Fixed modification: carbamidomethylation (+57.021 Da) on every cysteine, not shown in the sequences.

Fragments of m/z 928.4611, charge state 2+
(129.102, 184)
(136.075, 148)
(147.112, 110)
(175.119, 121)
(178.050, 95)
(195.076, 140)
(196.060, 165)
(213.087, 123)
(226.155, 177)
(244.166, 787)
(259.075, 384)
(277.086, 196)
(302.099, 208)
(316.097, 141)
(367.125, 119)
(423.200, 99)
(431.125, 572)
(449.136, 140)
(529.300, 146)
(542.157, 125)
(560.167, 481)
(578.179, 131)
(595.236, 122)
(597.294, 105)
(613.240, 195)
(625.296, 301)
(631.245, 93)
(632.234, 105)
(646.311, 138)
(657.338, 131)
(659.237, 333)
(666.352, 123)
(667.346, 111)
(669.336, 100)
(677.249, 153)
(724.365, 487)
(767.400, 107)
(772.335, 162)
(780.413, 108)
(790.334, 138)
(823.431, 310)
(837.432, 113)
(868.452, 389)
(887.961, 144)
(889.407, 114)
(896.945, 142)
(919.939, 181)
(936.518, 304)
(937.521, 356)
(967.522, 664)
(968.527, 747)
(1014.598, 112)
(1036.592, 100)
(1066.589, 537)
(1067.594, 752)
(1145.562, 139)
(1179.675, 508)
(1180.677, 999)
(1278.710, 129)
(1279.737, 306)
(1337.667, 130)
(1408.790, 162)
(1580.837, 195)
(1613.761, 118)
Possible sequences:
1. EM[+15.9949]GDEVLVVTTHEGVPK - confident
Modified residues: oxidation on M2; Chemical formula: C79H130N20O29S; Calculated monoisotopic mass: 1854.9033 Da; Explained intensity: 51%; Bonds covered: 12 of 16; Source protein: Sulfoquinovosyl transferase sqd2 (KIW84_076735, A0A9D4VZ11); Position in protein: 146-162; Protein's organism: Pisum sativum; Neutral mass: 1854.908 Da
Fragment annotation: 147.112: y1 +K; 244.166: y2 +P; 529.300: y5 +EGV; 666.352: y6 +H; 767.400: y7 +T; 868.452: y8 +T; 967.522: y9 +V; 1066.589: y10 +V; 1179.675: y11 +L; 277.086: b2 +EM[+15.9949]; 449.136: b4 +GD; 578.179: b5 +E; 677.249: b6 +V; 790.334: b7 +L; 889.407: b8 +V; 129.102: y1-18; 226.155: y2-18; 213.087: b2-64; 259.075: b2-18; 316.097: b3-18; 431.125: b4-18; 560.167: b5-18; 659.237: b6-18; 919.939: precursor-17(2+); 302.099: int(GDE); 423.200: int(HEGV); 968.527: y9+i

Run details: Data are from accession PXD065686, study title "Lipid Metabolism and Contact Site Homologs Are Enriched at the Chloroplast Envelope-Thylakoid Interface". Derived from Lathyrus oleraceus. Enzymatic digestion was performed using trypsin. The data come from Orbitrap Eclipse.